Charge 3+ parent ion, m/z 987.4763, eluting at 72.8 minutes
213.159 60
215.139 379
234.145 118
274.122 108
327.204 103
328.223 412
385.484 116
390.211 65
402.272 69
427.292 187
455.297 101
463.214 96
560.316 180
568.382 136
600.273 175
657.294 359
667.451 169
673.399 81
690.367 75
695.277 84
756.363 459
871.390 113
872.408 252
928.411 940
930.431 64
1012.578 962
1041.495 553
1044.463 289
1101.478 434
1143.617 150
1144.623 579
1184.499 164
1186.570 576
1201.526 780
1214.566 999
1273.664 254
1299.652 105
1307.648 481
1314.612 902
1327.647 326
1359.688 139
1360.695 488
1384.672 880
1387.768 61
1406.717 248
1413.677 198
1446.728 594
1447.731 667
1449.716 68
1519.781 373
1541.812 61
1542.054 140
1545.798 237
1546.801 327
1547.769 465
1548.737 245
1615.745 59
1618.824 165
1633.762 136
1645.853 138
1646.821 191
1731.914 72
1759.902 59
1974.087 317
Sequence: ADVSLDRN(+0.98)GDGIIGYVLC(+57.02)IGDVGHNDSK 0.95
PTMs: deamidation on N8 and carbamidomethylation on C18
Elemental formula: C124H198N36O46S
Intensity explained: 48%
Bonds covered: 17 of 27
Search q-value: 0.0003
Observed mass: 2959.407 Da
Residues whose order the peaks leave open: A1-N8, G9-D10, N25-D26, S27-K28
Identified fragments: 1214.566 -> b12, 928.411 -> y9, 1314.612 -> y12, 1384.672 -> b14, 1201.526 -> y11, 1186.570 -> a12, 1041.495 -> y10, 756.363 -> y7, 1101.478 -> b11, 657.294 -> y6, 1327.647 -> b13, 1044.463 -> b10, 872.408 -> b8, 1413.677 -> y13, 600.273 -> y5, 1184.499 -> y11-NH3, 1633.762 -> y15, 234.145 -> y2, 871.390 -> y8, 274.122 -> int. LC(+57.02), 1299.652 -> a13, 463.214 -> y4, 213.159 -> int. VL, 1615.745 -> y15-H2O

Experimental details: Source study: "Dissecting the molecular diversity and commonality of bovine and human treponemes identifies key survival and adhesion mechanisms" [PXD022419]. Experimental condition: organism: Treponema phagedenis; material: cell pellet. Digested with trypsin. Instrument: Q Exactive.